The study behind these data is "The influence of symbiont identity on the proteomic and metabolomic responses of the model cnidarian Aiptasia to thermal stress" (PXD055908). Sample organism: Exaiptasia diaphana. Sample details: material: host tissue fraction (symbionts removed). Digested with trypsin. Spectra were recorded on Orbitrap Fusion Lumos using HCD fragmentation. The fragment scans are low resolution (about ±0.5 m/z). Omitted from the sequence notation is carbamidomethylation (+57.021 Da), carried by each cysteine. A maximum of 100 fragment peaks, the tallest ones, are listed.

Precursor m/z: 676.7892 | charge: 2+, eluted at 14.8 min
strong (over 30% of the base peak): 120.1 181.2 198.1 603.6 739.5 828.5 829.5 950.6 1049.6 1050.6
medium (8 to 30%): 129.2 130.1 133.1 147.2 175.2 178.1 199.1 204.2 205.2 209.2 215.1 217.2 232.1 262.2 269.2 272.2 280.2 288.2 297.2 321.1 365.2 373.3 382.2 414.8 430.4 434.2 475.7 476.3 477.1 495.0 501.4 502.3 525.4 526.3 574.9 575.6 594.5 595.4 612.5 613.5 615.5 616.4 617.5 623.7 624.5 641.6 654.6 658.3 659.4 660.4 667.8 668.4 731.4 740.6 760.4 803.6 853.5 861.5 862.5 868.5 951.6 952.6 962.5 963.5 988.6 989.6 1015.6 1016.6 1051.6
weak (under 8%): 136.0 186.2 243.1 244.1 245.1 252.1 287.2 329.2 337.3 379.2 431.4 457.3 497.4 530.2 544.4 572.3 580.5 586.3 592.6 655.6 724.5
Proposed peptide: FGCCPDDKTPR (99%)
Elemental formula: C55H85N17O19S2 | Theoretical neutral mass: 1351.5649 Da | Mass error: -0.8 ppm | Bonds covered: 10 of 10 | Observed mass: 1351.564 Da | Order not shown by the fragments: none
Ions assigned: y7 at 828.5, y7 isotope at 829.5, y10++ at 603.6, y8 at 988.6, y5 at 616.4, b3 at 365.2, y4 at 501.4, y8++ at 495.0, y9++ at 574.9, y2 at 272.2, y1 at 175.2, y3 at 373.3, y8 isotope at 989.6, b8-H2O at 962.5, y7++ at 414.8, y6 at 731.4, prec-H2O++ at 667.8, b8-H2O isotope at 963.5, b2 at 205.2, y5 isotope at 617.5, y4 isotope at 502.3, a4 at 497.4, a3 at 337.3